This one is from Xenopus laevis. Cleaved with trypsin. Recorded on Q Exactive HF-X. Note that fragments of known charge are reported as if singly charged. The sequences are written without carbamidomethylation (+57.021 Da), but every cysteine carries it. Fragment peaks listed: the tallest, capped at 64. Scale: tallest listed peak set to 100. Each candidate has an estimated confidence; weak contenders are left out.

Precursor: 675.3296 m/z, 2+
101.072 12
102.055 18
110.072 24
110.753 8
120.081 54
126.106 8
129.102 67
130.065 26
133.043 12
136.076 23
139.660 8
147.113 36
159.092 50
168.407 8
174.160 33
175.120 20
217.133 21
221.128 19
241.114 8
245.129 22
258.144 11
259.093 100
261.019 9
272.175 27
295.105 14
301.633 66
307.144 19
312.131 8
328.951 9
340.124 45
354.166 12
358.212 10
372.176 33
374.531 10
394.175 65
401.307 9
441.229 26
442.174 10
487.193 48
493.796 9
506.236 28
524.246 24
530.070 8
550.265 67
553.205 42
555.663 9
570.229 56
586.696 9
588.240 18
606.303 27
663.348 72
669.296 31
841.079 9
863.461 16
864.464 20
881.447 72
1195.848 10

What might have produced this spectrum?
[-17.0265]-QGGNFTVLGVSCK
Certainty: 99%

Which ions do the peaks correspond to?
101.072 -> Imm-Q | 120.081 -> Imm-F | 129.102 -> y1-H2O | 133.043 -> Imm-C(cam) | 147.113 -> y1 | 307.144 -> y2 | 312.131 -> a4 | 340.124 -> b4 | 394.175 -> y3 | 487.193 -> b5 | 550.265 -> y5 | 570.229 -> b6-H2O | 588.240 -> b6 | 663.348 -> y6 | 669.296 -> b7-H2O | 863.461 -> y8

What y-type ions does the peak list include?
y1, y2, y3, y5, y6 and y8.

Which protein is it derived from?
Cystatin fetuin-A-type domain-containing protein (XELAEV_18029649mg, A0A974CTW0), residues 137 to 149; the same sequence is also encoded elsewhere (other genes: 1).

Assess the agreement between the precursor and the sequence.
Expected m/z 675.3295; deviation +0.1 ppm.